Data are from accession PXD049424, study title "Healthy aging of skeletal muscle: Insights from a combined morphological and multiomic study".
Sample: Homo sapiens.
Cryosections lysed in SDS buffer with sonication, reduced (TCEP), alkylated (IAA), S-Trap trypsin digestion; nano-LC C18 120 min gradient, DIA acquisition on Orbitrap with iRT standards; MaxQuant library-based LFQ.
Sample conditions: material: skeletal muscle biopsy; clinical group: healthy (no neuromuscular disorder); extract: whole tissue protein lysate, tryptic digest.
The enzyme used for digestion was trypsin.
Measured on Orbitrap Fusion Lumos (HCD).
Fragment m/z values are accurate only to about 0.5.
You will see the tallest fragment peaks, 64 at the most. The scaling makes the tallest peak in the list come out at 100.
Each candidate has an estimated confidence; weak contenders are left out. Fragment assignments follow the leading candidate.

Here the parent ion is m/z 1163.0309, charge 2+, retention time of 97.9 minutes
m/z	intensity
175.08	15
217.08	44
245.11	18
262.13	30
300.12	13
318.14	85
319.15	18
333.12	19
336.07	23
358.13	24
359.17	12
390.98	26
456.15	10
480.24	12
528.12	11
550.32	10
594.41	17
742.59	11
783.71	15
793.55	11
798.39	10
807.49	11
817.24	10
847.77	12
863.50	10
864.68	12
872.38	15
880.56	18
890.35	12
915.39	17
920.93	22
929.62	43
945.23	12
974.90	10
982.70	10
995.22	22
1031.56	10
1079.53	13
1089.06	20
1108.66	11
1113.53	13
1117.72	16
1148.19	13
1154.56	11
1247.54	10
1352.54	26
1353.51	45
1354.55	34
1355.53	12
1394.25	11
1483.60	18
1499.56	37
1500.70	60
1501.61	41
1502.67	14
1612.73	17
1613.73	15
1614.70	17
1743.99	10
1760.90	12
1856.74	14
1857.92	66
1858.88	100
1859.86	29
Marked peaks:
y16+	1858.88
b3-H2O+	318.14
b2-H2O+	217.08
y16++	929.62
y13+	1501.61
y12+	1354.55
y2+	262.13
y16+ isotope	1859.86
b3+	336.07
y16-H2O++	920.93
y3+	333.12
y13-H2O+	1483.60
y2-NH3+	245.11
y14+	1614.70
y15-H2O++	872.38
y1+	175.08
y13+ isotope	1502.67
y4+	480.24
y12+ isotope	1355.53
Proposed sequence: FSTMPFLFCNINNVCNFASR (0.99)
Molecular formula: C104H153N27O28S3
Monoisotopic mass: 2324.0541 Da
Mass error: -2.9 ppm
From protein: Collagen alpha-1(IV) chain (COL4A1, P02462)
Residues: 1497-1516
Taxon: Homo sapiens